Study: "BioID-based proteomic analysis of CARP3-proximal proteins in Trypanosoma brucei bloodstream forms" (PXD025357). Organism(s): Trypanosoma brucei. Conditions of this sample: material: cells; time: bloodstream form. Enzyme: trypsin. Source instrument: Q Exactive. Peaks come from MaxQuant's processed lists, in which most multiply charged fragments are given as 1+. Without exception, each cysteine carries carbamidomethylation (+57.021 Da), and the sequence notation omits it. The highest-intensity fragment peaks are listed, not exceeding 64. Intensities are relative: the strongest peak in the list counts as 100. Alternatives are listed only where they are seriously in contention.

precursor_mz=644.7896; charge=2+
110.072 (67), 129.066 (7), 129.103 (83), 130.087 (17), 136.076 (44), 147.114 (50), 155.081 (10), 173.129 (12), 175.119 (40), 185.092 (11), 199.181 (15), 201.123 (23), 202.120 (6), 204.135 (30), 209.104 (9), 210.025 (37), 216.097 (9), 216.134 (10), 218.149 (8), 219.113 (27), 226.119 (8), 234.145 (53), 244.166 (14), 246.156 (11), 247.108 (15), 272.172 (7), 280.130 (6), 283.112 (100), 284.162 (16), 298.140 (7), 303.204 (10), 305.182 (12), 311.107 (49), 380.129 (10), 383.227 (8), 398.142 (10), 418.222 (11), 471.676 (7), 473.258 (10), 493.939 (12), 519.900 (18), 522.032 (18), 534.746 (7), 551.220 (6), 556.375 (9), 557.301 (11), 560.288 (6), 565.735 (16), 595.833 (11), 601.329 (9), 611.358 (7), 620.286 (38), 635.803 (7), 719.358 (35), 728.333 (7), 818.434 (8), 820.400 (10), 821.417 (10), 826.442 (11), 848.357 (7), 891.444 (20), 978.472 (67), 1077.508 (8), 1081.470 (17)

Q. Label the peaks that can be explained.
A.
ion	m/z
y1	147.114
y2	204.135
y3	303.204
y4	418.222
y6	620.286
y7	719.358
y8	820.400
y9	891.444
y10	978.472
b2	311.107
b3	398.142
y1-H2O	129.103
y1-NH3	130.087
b2-CH4SO	247.108
b3-H2O	380.129
a2	283.112
Y immonium	136.076

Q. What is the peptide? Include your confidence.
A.
- M[+15.9949]YSATVSDDVGK, secure